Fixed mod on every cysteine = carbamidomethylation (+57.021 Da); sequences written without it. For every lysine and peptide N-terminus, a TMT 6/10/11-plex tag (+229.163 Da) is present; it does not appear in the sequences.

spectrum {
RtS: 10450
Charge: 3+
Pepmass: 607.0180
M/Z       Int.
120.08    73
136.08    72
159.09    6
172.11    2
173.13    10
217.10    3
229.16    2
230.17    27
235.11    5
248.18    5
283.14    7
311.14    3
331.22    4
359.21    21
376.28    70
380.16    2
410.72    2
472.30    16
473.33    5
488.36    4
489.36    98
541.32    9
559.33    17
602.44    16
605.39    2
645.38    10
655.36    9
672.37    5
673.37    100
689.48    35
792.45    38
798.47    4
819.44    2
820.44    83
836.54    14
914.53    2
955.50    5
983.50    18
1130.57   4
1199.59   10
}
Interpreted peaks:
y1 +K: 376.28
y2 +I: 489.36
y3 +I: 602.44
y4 +S: 689.48
y5 +F: 836.54
b1 +E: 359.21
b2 +L: 472.30
b3 +S: 559.33
b4 +N: 673.37
b5 +F: 820.44
b6 +Y: 983.50
b7 +F: 1130.57
b3-H2O: 541.32
b4-H2O: 655.36
b8-H2O: 1199.59
a1: 331.22
a4: 645.38
a5: 792.45
a6: 955.50
internal FS-H2O: 217.10
internal FS: 235.11
internal FY-CO: 283.14
internal FY: 311.14
imm(F): 120.08
imm(Y): 136.08
intact tag: 230.17
Proposed sequence: ELSNFYFSIIK
Reliability: high
Could also be: none found
Mods: only the fixed ones
Molecular formula: C82[13C]8H137N15[15N]2O22
Theoretical neutral mass: 1818.0333 Da
Error: -0.6 ppm
Matched intensity: 93%
Backbone bonds with an ion: 10 of 10
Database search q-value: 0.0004
Protein match: Isoleucine--tRNA ligase, mitochondrial (IARS2, Q9NSE4)
Residues: 793-803
Protein's organism: Homo sapiens

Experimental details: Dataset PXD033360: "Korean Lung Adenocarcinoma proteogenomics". Taxon: Homo sapiens. Experimental condition: material: lung tissue; clinical group: never-smoker lung adenocarcinoma without EGFR or ALK alteration; extract: tryptic peptides, high-pH reversed-phase fraction, global proteome; fraction: 22. The proteins had been digested by trypsin. Instrument: Q Exactive; fragmentation: HCD.